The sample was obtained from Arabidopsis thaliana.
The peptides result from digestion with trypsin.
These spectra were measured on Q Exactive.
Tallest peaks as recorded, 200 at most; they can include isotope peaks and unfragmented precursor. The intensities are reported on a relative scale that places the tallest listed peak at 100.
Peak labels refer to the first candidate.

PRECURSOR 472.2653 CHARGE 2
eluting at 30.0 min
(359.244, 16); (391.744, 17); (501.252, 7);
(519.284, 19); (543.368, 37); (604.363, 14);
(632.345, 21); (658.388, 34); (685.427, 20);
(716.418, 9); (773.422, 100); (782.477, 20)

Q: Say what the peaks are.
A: 359.24 -> y3 | 543.37 -> y5 | 658.39 -> y6 | 773.42 -> y7

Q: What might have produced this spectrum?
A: GLDDALALR, confident, 99%

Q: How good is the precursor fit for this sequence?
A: The error is +2.8 ppm relative to the theoretical m/z of 472.2640.

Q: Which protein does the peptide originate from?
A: PB1 domain-containing protein (AN1_LOCUS7164, A0A654EQW2), residues 229 to 237; the same sequence is also encoded elsewhere (other genes: 5).

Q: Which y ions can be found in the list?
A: y3, y5, y6 and y7.

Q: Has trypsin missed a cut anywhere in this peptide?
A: Zero missed sites.